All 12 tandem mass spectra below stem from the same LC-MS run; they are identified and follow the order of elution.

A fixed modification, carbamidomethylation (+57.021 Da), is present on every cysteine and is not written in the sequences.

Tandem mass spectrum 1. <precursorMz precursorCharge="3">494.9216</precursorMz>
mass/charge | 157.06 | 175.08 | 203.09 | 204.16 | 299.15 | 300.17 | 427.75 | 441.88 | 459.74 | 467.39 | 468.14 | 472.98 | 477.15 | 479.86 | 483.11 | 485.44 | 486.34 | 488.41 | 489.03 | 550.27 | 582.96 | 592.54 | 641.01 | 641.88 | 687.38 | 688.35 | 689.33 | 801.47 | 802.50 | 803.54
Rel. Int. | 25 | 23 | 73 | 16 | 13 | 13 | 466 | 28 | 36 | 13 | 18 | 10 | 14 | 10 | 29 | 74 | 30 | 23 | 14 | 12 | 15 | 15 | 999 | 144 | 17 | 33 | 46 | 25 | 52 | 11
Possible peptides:
1. SDPYGIYSEVKPK (highly likely, 90%)
Theoretical neutral mass: 1481.7402 Da
Bond coverage: 2 of 12
Measured neutral mass: 1481.743 Da
Stretches of unproven order: S1-D2, P3-Y7, S8-K13
What each peak is:
  175.08 a2
  203.09 b2
  427.75 y11^3+
  641.01 y11^2+
  687.38 y6
  689.33 y12-18^2+

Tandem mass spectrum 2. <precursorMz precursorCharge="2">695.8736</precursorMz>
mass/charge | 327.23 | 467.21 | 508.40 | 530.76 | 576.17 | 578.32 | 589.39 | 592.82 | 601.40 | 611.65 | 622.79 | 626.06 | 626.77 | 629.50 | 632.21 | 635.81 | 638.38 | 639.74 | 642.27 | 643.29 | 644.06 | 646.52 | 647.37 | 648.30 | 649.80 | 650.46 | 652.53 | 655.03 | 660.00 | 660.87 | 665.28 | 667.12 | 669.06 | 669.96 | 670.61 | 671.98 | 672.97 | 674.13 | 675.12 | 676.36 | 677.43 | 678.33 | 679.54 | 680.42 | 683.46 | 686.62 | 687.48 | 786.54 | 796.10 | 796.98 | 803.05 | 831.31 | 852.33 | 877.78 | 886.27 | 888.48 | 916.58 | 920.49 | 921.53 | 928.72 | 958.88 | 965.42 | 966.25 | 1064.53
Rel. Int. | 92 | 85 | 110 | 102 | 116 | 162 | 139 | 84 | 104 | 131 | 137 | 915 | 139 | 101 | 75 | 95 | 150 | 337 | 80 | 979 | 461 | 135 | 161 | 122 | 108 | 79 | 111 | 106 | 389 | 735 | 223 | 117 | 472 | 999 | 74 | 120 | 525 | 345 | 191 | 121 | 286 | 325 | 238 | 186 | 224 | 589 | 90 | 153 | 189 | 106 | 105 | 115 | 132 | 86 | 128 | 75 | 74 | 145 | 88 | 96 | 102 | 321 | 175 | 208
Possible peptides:
1. NVLVINCGSSSLK (highly likely, 90%)
Theoretical neutral mass: 1389.7286 Da
Bond coverage: 5 of 12
From protein: Acetate kinase (ackA, A0AAC9QVB0)
Location: 2-14
Taxon: Eubacterium limosum
Measured neutral mass: 1389.733 Da
Stretches of unproven order: N1-V2, N6-C7, G8-K13
What each peak is:
  327.23 b3
  578.32 y6
  589.39 y11^2+
  686.62 precursor-18^2+
  852.33 y8
  965.42 y9
  966.25 y9 iso1
  1064.53 y10

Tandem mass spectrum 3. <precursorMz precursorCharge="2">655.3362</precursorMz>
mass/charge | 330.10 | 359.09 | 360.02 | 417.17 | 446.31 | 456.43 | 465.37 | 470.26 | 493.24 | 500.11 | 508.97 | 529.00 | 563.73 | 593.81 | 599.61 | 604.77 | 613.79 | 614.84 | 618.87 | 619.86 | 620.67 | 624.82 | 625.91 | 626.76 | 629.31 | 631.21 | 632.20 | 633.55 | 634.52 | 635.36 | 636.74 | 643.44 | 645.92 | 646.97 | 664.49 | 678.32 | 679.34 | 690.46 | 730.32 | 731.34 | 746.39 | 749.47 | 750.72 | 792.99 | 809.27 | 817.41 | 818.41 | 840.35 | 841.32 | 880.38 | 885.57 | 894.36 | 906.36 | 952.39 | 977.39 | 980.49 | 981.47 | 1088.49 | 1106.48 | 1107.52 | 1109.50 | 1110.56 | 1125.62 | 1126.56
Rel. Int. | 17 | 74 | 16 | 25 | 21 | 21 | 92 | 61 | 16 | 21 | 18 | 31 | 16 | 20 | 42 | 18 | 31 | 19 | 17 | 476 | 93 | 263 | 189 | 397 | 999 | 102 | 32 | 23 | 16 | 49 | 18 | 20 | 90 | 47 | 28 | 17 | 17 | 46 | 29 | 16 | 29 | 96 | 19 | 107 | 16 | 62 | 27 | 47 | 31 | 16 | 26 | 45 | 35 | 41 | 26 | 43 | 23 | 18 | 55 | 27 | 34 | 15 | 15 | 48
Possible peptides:
1. SLEYSVGQLEGK (highly likely, 90%)
Theoretical neutral mass: 1308.6561 Da
Bond coverage: 8 of 11
Measured neutral mass: 1308.658 Da
Stretches of unproven order: S1-L2, G7-Q8, G11-K12
What each peak is:
  446.31 y4
  465.37 a4
  631.21 y6
  632.20 y6 iso1
  730.32 y7
  731.34 y7 iso1
  817.41 y8
  818.41 y8 iso1
  977.39 b9
  980.49 y9
  981.47 y9 iso1
  1106.48 b10
  1107.52 b10 iso1
  1109.50 y10
  1110.56 y10 iso1

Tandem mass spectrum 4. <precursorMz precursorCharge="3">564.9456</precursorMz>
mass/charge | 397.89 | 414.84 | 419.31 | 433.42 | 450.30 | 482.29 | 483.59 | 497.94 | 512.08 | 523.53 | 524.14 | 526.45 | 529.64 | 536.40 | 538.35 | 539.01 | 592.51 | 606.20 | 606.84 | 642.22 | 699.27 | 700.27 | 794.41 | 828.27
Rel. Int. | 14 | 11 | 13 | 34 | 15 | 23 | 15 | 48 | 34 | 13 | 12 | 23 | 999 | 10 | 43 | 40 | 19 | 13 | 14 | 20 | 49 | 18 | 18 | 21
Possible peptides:
1. LHSIVMLAEGCGSYR (highly likely, 90%)
Theoretical neutral mass: 1691.8123 Da
Bond coverage: 5 of 14
From protein: ATP-dependent 6-phosphofructokinase (pfkA, A0AAC9QW46)
Location: 213-227
Taxon: Eubacterium limosum
Measured neutral mass: 1691.815 Da
Stretches of unproven order: L1-L7, G12-R15
What each peak is:
  482.29 y4
  526.45 b10^2+
  699.27 y6
  700.27 y6 iso1
  794.41 b7
  828.27 y7

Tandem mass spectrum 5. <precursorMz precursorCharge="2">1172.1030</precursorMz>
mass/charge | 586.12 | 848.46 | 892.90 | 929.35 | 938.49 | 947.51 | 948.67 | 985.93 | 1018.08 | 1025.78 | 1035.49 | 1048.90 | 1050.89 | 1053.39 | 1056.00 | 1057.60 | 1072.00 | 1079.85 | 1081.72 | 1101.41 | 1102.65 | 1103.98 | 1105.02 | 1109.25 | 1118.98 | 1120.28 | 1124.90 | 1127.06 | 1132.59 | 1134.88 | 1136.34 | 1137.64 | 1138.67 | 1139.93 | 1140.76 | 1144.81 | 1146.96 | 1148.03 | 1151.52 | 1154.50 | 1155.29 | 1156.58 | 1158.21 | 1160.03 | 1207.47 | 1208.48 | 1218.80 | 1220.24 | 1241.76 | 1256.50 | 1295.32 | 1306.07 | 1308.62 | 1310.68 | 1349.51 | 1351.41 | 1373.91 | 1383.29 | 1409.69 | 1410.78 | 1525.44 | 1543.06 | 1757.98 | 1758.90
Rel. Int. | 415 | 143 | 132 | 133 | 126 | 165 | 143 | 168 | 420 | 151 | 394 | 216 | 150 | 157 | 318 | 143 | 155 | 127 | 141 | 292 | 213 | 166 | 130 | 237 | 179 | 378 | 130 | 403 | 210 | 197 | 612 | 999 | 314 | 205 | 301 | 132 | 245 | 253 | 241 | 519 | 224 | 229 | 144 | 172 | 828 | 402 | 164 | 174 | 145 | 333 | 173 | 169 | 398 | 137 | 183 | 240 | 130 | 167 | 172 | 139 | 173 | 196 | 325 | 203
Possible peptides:
1. KAHELELLTTPYVFDPDQAR (highly likely, 90%)
Theoretical neutral mass: 2342.1907 Da
Bond coverage: 6 of 19
From protein: Phosphoenolpyruvate hydrolase family protein (B2M23_05605, A0AAC9QSX3)
Location: 151-170
Taxon: Eubacterium limosum
Measured neutral mass: 2342.191 Da
Stretches of unproven order: K1-L8, P11-Y12, F14-D15, P16-R20
What each peak is:
  586.12 y5
  848.46 y7
  929.35 y8-18
  947.51 y8
  1035.49 b9
  1136.34 b10
  1207.47 y10
  1208.48 y10 iso1
  1308.62 y11
  1409.69 y12
  1410.78 y12 iso1
  1757.98 b15
  1758.90 b15 iso1

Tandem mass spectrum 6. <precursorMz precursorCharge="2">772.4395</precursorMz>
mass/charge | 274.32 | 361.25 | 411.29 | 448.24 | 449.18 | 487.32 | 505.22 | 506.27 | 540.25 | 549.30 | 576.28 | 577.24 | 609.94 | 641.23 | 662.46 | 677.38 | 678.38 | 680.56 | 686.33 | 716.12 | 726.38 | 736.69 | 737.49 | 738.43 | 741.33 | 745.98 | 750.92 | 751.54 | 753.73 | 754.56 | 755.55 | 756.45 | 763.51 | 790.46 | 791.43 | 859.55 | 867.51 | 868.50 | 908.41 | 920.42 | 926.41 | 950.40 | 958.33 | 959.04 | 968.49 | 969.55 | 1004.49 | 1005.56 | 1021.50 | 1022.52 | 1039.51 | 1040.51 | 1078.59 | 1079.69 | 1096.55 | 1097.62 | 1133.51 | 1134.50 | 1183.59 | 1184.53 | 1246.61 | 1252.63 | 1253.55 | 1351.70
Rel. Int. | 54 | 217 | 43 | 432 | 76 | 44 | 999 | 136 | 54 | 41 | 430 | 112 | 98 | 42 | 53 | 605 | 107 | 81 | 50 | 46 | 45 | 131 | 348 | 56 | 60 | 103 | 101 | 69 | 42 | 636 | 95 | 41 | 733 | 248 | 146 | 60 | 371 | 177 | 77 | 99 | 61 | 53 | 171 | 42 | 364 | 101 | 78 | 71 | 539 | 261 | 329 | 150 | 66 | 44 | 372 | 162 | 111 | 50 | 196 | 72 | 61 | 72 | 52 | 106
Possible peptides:
1. AIIIEDVITAGSSVR (almost certain, 99%)
Theoretical neutral mass: 1542.8617 Da
Bond coverage: 11 of 14
From protein: Orotate phosphoribosyltransferase (pyrE, A0AAC9QVD9)
Location: 121-135
Taxon: Eubacterium limosum
Measured neutral mass: 1542.864 Da
Stretches of unproven order: A1-I2, D6-V7, V14-R15
What each peak is:
  274.32 y2
  361.25 y3
  411.29 b4
  448.24 y4
  449.18 y4 iso1
  487.32 y5-18
  505.22 y5
  506.27 y5 iso1
  540.25 b5
  576.28 y6
  577.24 y6 iso1
  677.38 y7
  678.38 y7 iso1
  680.56 y13^2+
  726.38 a7
  754.56 b7
  755.55 b7 iso1
  763.51 precursor-18^2+
  790.46 y8
  791.43 y8 iso1
  867.51 b8
  868.50 b8 iso1
  968.49 b9
  969.55 b9 iso1
  1004.49 y10
  1021.50 b10-18
  1022.52 b10-18 iso1
  1039.51 b10
  1040.51 b10 iso1
  1078.59 b11-18
  1079.69 b11-18 iso1
  1096.55 b11
  1097.62 b11 iso1
  1133.51 y11
  1134.50 y11 iso1
  1183.59 b12
  1184.53 b12 iso1
  1246.61 y12
  1252.63 b13-18
  1253.55 b13-18 iso1
  1351.70 b14-18

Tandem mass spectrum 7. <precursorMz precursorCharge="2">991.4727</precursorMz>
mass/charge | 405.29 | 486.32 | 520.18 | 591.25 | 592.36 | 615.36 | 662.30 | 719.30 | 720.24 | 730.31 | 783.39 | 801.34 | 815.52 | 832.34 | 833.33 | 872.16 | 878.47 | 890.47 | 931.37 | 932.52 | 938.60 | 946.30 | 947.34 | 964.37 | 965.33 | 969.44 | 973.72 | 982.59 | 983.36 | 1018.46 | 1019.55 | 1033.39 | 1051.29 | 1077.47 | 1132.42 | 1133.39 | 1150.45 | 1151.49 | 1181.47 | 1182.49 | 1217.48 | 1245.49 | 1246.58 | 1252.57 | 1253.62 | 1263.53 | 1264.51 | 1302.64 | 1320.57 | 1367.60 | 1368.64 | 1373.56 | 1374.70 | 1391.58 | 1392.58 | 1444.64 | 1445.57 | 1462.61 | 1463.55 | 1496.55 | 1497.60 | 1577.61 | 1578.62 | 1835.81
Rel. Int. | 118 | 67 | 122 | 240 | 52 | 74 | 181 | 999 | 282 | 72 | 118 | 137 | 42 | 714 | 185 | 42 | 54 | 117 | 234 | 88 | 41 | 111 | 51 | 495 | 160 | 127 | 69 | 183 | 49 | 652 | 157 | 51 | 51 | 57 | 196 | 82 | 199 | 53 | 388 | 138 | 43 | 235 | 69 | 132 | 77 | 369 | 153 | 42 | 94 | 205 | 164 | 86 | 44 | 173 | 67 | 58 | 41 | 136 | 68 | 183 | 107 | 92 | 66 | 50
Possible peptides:
1. SDLGLEDAYSVLGAADSGNK (almost certain, 99%)
Theoretical neutral mass: 1980.9276 Da
Bond coverage: 14 of 19
Measured neutral mass: 1980.931 Da
Stretches of unproven order: S1-D2, L3-L5, S17-N19
What each peak is:
  405.29 y4
  486.32 b5
  520.18 y5
  591.25 y6
  592.36 y6 iso1
  615.36 b6
  662.30 y7
  719.30 y8
  720.24 y8 iso1
  730.31 b7
  783.39 b8-18
  801.34 b8
  832.34 y9
  833.33 y9 iso1
  890.47 y18^2+
  931.37 y10
  932.52 y10 iso1
  946.30 b9-18
  964.37 b9
  965.33 b9 iso1
  982.59 precursor-18^2+
  1018.46 y11
  1019.55 y11 iso1
  1033.39 b10-18
  1051.29 b10
  1132.42 b11-18
  1133.39 b11-18 iso1
  1150.45 b11
  1151.49 b11 iso1
  1181.47 y12
  1182.49 y12 iso1
  1245.49 b12-18
  1246.58 b12-18 iso1
  1252.57 y13
  1253.62 y13 iso1
  1263.53 b12
  1264.51 b12 iso1
  1302.64 b13-18
  1320.57 b13
  1367.60 y14
  1368.64 y14 iso1
  1373.56 b14-18
  1374.70 b14-18 iso1
  1391.58 b14
  1392.58 b14 iso1
  1444.64 b15-18
  1445.57 b15-18 iso1
  1462.61 b15
  1463.55 b15 iso1
  1496.55 y15
  1497.60 y15 iso1
  1577.61 b16
  1578.62 b16 iso1
  1835.81 b19

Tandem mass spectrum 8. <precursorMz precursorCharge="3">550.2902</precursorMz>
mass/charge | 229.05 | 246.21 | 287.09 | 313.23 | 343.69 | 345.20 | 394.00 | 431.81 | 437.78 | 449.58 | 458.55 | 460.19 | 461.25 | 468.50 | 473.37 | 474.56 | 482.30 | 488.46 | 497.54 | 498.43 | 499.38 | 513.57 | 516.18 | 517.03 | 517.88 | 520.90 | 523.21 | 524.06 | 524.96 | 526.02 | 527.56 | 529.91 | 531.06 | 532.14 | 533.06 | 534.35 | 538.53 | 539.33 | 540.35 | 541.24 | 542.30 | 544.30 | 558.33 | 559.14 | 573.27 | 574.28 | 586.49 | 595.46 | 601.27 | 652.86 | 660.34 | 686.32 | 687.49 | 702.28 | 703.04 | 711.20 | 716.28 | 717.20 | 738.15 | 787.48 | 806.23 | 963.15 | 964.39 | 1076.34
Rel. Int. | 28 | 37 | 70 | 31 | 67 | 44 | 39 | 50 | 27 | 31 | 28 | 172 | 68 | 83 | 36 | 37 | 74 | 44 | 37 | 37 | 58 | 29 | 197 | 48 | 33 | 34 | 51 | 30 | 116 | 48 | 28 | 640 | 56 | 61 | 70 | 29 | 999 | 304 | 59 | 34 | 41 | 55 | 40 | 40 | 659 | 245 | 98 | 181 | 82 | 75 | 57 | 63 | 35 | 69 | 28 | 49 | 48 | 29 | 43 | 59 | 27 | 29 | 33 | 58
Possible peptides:
1. EVTGFAEQTILDVAR (almost certain, 99%)
Theoretical neutral mass: 1647.8468 Da
Bond coverage: 8 of 14
Measured neutral mass: 1647.849 Da
Stretches of unproven order: E1-T3, G4-F5, A6-Q8, A14-R15
What each peak is:
  246.21 y2
  345.20 y3
  460.19 y4
  461.25 y4 iso1
  516.18 b5-18
  517.03 b5-18 iso1
  529.91 b10-18^2+
  538.53 b10^2+
  558.33 y10^2+
  573.27 y5
  574.28 y5 iso1
  586.49 b11-18^2+
  595.46 b11^2+
  660.34 y12^2+
  686.32 y6
  687.49 y6 iso1
  716.28 b7-18
  717.20 b7-18 iso1
  787.48 y7

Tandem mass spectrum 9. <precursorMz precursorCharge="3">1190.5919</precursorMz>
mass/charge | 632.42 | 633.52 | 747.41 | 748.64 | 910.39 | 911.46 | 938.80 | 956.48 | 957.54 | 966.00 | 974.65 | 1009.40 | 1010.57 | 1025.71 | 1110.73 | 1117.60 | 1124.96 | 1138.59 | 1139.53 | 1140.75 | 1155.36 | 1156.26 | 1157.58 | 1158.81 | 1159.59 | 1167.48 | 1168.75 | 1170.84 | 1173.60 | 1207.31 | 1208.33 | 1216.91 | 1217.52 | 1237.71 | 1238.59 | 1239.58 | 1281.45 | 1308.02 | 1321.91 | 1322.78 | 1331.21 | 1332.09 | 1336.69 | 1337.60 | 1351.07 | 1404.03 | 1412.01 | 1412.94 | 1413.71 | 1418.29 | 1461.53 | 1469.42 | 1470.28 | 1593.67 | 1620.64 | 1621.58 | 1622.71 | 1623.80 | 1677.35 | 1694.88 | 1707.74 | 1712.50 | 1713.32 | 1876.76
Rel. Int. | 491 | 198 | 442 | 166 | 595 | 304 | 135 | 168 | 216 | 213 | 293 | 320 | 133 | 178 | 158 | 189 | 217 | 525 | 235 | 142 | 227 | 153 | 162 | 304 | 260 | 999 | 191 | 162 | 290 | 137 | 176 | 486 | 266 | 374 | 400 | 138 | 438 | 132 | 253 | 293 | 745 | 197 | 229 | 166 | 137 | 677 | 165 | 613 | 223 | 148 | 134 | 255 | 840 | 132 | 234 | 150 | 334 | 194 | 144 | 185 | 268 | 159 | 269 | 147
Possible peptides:
1. ISQEAAHGYSSYGNQIGLATGQVVEVYDPGFLAK (highly likely, 90%)
Theoretical neutral mass: 3568.7474 Da
Bond coverage: 13 of 33
Measured neutral mass: 3568.754 Da
Stretches of unproven order: I1-Y9, S10-Q15, I16-L18, T20-Q22, P29-F31, L32-A33
What each peak is:
  632.42 y6
  633.52 y6 iso1
  747.41 y7
  910.39 y8
  911.46 y8 iso1
  938.80 b18^2+
  957.54 b9
  974.65 b19^2+
  1009.40 y9
  1010.57 y9 iso1
  1117.60 b22^2+
  1138.59 y10
  1139.53 y10 iso1
  1167.48 b23^2+
  1216.91 b24^2+
  1237.71 y11
  1281.45 b25^2+
  1336.69 y12
  1337.60 y12 iso1
  1412.01 b27^2+
  1593.67 b15
  1620.64 b31^2+
  1622.71 y15
  1623.80 y15 iso1
  1712.50 b33^2+
  1876.76 b18

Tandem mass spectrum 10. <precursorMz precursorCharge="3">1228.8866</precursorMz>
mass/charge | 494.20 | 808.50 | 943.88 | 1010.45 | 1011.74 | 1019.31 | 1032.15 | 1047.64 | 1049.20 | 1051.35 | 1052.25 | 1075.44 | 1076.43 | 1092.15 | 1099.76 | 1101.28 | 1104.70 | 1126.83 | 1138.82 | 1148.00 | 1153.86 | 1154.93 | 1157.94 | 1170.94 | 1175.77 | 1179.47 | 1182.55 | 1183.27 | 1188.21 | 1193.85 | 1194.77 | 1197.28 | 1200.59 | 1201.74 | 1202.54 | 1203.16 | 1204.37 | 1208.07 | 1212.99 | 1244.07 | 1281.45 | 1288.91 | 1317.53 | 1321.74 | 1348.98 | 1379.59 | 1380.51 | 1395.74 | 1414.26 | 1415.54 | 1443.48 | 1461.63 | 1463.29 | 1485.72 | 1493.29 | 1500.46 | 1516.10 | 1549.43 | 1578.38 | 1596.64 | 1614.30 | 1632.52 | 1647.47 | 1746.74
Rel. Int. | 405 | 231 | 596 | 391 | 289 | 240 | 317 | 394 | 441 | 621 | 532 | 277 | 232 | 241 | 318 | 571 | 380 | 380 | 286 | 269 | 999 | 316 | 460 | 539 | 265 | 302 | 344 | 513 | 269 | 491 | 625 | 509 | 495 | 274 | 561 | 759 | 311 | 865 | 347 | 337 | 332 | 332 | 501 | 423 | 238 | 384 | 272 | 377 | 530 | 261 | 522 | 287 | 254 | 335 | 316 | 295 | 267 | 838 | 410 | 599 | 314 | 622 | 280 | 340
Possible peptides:
1. DMNDIPHDIGTAVNVQSMVFGNM(ox)GDDSGTGVAFTR (highly likely, 85%)
Theoretical neutral mass: 3683.6290 Da
Bond coverage: 12 of 34
Measured neutral mass: 3683.638 Da
Stretches of unproven order: D1-I9, T11-A12, N14-M18, F20-G21, N22-M23, G24-D25, G28-V31, A32-R35
What each peak is:
  494.20 y4
  808.50 y8
  1010.45 y10
  1019.31 b19^2+
  1051.35 b9
  1153.86 y22^2+
  1182.55 y12
  1203.16 y23^2+
  1288.91 y25^2+
  1317.53 y26^2+
  1379.59 b13
  1380.51 b13 iso1
  1395.74 b26^2+
  1443.48 y14
  1500.46 y15 or y29^2+
  1647.47 y16
  1746.74 y17

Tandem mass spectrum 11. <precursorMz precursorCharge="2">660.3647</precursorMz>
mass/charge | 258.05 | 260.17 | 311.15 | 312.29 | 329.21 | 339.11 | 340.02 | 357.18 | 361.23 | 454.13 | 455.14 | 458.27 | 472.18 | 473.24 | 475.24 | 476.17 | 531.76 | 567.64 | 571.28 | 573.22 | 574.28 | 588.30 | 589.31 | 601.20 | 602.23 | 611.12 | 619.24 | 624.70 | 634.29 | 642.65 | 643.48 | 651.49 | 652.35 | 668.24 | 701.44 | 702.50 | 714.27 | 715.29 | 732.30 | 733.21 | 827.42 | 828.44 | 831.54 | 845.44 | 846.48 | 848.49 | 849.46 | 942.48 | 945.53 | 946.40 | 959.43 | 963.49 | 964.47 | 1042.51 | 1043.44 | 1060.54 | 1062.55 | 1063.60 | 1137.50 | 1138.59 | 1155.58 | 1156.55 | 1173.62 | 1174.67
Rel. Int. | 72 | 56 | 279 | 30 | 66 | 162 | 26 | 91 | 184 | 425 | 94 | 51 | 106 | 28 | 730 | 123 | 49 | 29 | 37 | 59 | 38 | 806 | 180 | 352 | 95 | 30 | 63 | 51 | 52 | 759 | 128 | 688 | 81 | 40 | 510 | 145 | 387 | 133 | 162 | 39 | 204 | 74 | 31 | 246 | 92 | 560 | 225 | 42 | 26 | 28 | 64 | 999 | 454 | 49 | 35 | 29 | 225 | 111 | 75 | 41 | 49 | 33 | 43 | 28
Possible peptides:
1. EGAVDFILNTLK (almost certain, 99%)
Theoretical neutral mass: 1318.7133 Da
Bond coverage: 8 of 11
Measured neutral mass: 1318.715 Da
Stretches of unproven order: E1-A3, L11-K12
What each peak is:
  258.05 b3
  260.17 y2
  329.21 a4
  339.11 b4-18
  357.18 b4
  361.23 y3
  454.13 b5-18
  455.14 b5-18 iso1
  458.27 y4-17
  472.18 b5
  473.24 b5 iso1
  475.24 y4
  476.17 y4 iso1
  531.76 y9^2+
  571.28 y5-17
  588.30 y5
  589.31 y5 iso1
  601.20 b6-18
  602.23 b6-18 iso1
  619.24 b6
  651.49 precursor-18^2+
  701.44 y6
  702.50 y6 iso1
  714.27 b7-18
  715.29 b7-18 iso1
  732.30 b7
  733.21 b7 iso1
  827.42 b8-18
  828.44 b8-18 iso1
  831.54 y7-17
  845.44 b8
  846.48 b8 iso1
  848.49 y7
  849.46 y7 iso1
  942.48 b9-17
  945.53 y8-18
  946.40 y8-17
  959.43 b9
  963.49 y8
  964.47 y8 iso1
  1042.51 b10-18
  1060.54 b10
  1062.55 y9
  1063.60 y9 iso1
  1155.58 b11-18

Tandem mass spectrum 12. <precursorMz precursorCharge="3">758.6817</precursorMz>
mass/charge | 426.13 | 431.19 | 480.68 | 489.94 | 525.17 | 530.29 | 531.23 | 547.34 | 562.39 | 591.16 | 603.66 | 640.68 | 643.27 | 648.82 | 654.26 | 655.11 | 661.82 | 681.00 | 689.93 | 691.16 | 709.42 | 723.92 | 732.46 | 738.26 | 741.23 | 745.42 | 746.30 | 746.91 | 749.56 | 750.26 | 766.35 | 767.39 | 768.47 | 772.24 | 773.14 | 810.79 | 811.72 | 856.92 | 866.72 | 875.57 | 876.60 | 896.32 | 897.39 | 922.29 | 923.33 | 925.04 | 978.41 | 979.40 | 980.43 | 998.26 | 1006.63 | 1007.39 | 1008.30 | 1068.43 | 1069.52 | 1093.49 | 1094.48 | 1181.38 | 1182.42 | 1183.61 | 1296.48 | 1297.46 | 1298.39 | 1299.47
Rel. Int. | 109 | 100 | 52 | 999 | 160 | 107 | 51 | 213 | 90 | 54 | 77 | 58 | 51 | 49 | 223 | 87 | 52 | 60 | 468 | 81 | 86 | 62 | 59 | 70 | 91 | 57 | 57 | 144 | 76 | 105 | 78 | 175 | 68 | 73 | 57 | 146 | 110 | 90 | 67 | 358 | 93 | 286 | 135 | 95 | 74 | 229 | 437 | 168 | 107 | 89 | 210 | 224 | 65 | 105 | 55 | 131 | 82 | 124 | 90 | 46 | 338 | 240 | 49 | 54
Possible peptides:
1. DFYVELEGDLDPDGFMGLNK (almost certain, 99%)
Theoretical neutral mass: 2273.0198 Da
Bond coverage: 14 of 19
Measured neutral mass: 2273.023 Da
Stretches of unproven order: D1-F2, G8-D9, P12-D13, G17-L18, N19-K20
What each peak is:
  426.13 b3
  431.19 y4
  489.94 y9^2+
  525.17 b4
  547.34 y10^2+
  562.39 y5
  591.16 b10^2+
  603.66 y11^2+
  648.82 b11^2+
  654.26 b5
  655.11 b5 iso1
  689.93 y13^2+
  709.42 y6
  745.42 y14-18^2+
  766.35 y7
  767.39 b6
  768.47 b6 iso1
  810.79 y15^2+
  856.92 b15^2+
  875.57 y16^2+
  896.32 b7
  897.39 b7 iso1
  922.29 b16^2+
  925.04 y17^2+
  978.41 y9
  979.40 y9 iso1
  1006.63 y18^2+
  1007.39 b18^2+
  1068.43 b9
  1069.52 b9 iso1
  1093.49 y10
  1094.48 y10 iso1
  1181.38 b10
  1182.42 b10 iso1
  1296.48 b11
  1297.46 b11 iso1

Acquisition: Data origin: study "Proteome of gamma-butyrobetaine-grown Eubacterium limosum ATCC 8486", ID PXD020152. The origin of the sample is Eubacterium limosum. Experimental condition: strain: ATCC 8486; genome: CP019962.1; material: cells; treatment: gamma-butyrobetaine as growth substrate; dose: 50 mM; medium: defined anaerobic low salt medium. The protease used was trypsin. Instrument | Orbitrap Fusion. MS2 resolution: low (0.5 m/z tolerance).